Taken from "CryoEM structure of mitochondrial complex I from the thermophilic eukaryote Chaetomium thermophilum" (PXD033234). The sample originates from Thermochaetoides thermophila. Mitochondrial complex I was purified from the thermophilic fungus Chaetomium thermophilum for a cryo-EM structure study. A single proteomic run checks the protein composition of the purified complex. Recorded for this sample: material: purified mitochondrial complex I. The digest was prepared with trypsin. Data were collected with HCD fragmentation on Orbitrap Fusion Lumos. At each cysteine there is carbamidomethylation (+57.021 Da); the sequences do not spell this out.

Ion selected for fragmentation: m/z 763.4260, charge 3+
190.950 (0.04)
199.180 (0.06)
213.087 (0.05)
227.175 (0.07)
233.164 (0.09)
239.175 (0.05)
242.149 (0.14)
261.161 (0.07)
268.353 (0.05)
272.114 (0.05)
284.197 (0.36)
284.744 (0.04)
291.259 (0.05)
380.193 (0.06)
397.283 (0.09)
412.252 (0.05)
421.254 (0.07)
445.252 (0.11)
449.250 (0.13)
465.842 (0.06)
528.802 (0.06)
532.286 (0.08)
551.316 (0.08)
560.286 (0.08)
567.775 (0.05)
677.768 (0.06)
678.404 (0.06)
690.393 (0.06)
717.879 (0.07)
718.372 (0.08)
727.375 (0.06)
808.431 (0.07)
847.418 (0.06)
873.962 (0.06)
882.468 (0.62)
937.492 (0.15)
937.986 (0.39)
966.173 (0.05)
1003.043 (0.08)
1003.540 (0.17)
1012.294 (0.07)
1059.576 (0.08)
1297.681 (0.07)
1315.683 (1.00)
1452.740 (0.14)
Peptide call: VAILQPTLHPTSEELTIGNVR 90%
Intensity explained: 68%
Bonds covered: 7 of 20
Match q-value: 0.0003
Precursor neutral mass: 2287.256 Da
Ion assignments:
190.950 (0.04) <?>
199.180 (0.06) <internal IL-CO>
213.087 (0.05) <?>
227.175 (0.07) <internal IL>
233.164 (0.09) <?>
239.175 (0.05) <?>
242.149 (0.14) <internal LQ>
261.161 (0.07) <?>
268.353 (0.05) <?>
272.114 (0.05) <?>
284.197 (0.36) <b3>
284.744 (0.04) <?>
291.259 (0.05) <?>
380.193 (0.06) <?>
397.283 (0.09) <b4>
412.252 (0.05) <?>
421.254 (0.07) <?>
445.252 (0.11) <y4>
449.250 (0.13) <internal PTLH>
465.842 (0.06) <?>
528.802 (0.06) <?>
532.286 (0.08) <?>
551.316 (0.08) <?>
560.286 (0.08) <?>
567.775 (0.05) <?>
677.768 (0.06) <?>
678.404 (0.06) <?>
690.393 (0.06) <?>
717.879 (0.07) <?>
718.372 (0.08) <?>
727.375 (0.06) <?>
808.431 (0.07) <?>
847.418 (0.06) <?>
873.962 (0.06) <y16-NH3++>
882.468 (0.62) <y16++>
937.492 (0.15) <y17-H2O++>
937.986 (0.39) <y17-NH3++>
966.173 (0.05) <?>
1003.043 (0.08) <y18++>
1003.540 (0.17) <y18++ isotope>
1012.294 (0.07) <?>
1059.576 (0.08) <y19++>
1297.681 (0.07) <y12-H2O>
1315.683 (1.00) <y12>
1452.740 (0.14) <y13>